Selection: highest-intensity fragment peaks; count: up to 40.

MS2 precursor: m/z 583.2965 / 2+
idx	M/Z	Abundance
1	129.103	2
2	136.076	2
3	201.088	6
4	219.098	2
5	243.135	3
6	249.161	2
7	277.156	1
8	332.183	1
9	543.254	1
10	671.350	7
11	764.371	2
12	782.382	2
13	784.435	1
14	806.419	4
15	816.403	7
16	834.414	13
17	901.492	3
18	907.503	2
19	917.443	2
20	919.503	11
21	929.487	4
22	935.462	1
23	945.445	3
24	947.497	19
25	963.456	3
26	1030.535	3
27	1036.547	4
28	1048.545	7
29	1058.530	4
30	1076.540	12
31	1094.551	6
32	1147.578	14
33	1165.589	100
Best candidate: EERQKYLEA
Est. probability: 99%
Other candidates: none found
Modifications: none
Theoretical neutral mass: 1164.5775 Da
Precursor mass error: +0.8 ppm
From protein: Obg-like ATPase 1 (OLA1, Q9NTK5)
Position in protein: 277-285
Organism: Homo sapiens
Residues whose order the peaks leave open: R3-Q4
Explained peaks:
* 219.098 = y2
* 332.183 = y3
* 907.503 = y7
* 1036.547 = y8
* 543.254 = b4
* 671.350 = b5
* 834.414 = b6
* 947.497 = b7
* 1076.540 = b8
* 201.088 = y2-H2O
* 816.403 = b6-H2O
* 929.487 = b7-H2O
* 1058.530 = b8-H2O
* 806.419 = a6
* 919.503 = a7
* 1048.545 = a8
* 1165.589 = precursor
* 136.076 = Imm-Y

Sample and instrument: This sample is of Homo sapiens origin. The sample: strain: HCT116; material: colon cancer cells. No protease digestion was performed before the peptides were measured. The mass spectrometer used for acquisition was Orbitrap Fusion Lumos.